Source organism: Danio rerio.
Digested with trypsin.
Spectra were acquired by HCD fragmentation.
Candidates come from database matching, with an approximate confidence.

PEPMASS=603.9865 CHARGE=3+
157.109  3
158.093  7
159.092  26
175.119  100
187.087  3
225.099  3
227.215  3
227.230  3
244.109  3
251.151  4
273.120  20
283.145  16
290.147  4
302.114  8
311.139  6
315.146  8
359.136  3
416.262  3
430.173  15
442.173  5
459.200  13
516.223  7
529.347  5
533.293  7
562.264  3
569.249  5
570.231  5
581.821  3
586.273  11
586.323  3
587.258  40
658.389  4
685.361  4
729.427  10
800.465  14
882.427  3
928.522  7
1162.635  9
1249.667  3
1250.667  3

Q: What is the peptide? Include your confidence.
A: YFLHSPHQAAEILQR 0.99

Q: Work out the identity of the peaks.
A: 157.109 y1-18; 158.093 y1-17; 175.119 y1; 225.099 int HS; 251.151 int LH; 283.145 a2; 311.139 b2; 416.262 y3; 529.347 y4; 533.293 y9^2; 581.821 y10^2; 658.389 y5; 729.427 y6; 800.465 y7; 882.427 b7; 928.522 y8; 1162.635 y10; 1249.667 y11; 1250.667 y11 iso1

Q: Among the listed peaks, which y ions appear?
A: y1, y3, y4, y5, y6, y7, y8, y9, y10 and y11.

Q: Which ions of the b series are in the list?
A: b2 and b7.

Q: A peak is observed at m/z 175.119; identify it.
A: The peak at m/z 175.119 belongs to y1, i.e. the last residue (R), charge 1+.